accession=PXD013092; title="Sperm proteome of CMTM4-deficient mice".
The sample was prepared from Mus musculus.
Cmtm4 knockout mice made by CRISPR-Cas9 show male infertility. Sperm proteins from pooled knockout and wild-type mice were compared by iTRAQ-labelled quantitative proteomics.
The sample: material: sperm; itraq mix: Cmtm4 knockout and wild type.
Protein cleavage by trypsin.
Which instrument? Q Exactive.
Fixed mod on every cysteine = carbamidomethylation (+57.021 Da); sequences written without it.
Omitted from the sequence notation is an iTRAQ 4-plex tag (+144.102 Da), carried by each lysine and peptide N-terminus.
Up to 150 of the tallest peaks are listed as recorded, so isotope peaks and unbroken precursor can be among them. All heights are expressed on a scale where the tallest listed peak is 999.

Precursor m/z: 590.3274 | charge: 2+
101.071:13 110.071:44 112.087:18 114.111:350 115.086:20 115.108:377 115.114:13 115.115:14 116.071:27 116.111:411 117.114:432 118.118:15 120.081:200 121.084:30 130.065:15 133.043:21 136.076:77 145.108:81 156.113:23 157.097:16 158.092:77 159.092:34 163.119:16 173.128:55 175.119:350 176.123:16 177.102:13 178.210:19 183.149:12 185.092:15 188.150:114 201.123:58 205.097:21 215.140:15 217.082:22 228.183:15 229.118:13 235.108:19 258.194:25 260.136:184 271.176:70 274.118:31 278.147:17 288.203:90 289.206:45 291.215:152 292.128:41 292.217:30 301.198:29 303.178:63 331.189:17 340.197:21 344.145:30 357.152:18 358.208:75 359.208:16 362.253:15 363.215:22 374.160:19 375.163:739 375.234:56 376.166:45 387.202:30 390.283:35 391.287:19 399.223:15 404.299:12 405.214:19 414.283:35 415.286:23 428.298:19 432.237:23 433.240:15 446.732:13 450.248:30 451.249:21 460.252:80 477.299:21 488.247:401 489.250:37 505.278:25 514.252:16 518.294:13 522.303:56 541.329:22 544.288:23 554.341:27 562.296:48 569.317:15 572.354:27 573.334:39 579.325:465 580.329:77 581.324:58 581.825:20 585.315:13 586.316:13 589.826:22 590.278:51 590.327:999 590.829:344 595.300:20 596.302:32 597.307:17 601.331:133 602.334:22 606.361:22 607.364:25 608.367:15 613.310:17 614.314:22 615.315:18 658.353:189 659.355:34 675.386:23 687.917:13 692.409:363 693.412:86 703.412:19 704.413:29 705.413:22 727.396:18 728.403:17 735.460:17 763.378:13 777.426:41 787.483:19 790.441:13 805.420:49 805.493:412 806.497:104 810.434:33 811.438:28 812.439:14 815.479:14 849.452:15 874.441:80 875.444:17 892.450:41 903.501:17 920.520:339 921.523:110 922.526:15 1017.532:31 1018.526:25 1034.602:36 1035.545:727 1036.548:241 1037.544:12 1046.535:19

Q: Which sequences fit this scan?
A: DDLLGFSLR (firm, 99%)

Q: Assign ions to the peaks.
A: Imm-R-17 at 112.087 | reporter ion at 114.111 | reporter ion at 115.108 | reporter ion at 115.114 | reporter ion at 115.115 | reporter ion at 116.111 | reporter ion at 117.114 | reporter ion M+1 at 118.118 | Imm-F at 120.081 | Imm-F M+1 at 121.084 | whole tag at 145.108 | y1-17 at 158.092 | int(SL-28) at 173.128 | y1 at 175.119 | y1 M+1 at 176.123 | int(GF-28) at 177.102 | int(SL) at 201.123 | int(GF) at 205.097 | int(DL) at 229.118 | int(FS) at 235.108 | b1 at 260.136 | y2-17 at 271.176 | int(GFS-18) at 274.118 | y2 at 288.203 | int(GFS) at 292.128 | b2-18 at 357.152 | y3-17 at 358.208 | y3-17 M+1 at 359.208 | b2 at 375.163 | y3 at 375.234 | b2 M+1 at 376.166 | int(DLLG) at 399.223 | int(LGFS) at 405.214 | a3 at 460.252 | b3 at 488.247 | b3 M+1 at 489.250 | y4-17 at 505.278 | y4 at 522.303 | y5-17 at 562.296 | a4 at 573.334 | y5 at 579.325 | y5 M+1 at 580.329 | p-18^2 at 581.324 | p-18^2 M+1 at 581.825 | p^2 at 590.327 | p^2 M+1 at 590.829 | b4 at 601.331 | b4 M+1 at 602.334 | b5 at 658.353 | b5 M+1 at 659.355 | y6-17 at 675.386 | y6 at 692.409 | y6 M+1 at 693.412 | a6 at 777.426 | y7-18 at 787.483 | b6 at 805.420 | y7 at 805.493 | y7 M+1 at 806.497 | b7-18 at 874.441 | b7-18 M+1 at 875.444 | b7 at 892.450 | y8-17 at 903.501 | y8 at 920.520 | y8 M+1 at 921.523 | y8 M+2 at 922.526

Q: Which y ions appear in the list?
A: y1, y2, y3, y4, y5, y6, y7 and y8.

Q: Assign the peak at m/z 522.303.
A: You are looking at y4 at m/z 522.303, which corresponds to the last 4 residues (FSLR), charge 1+.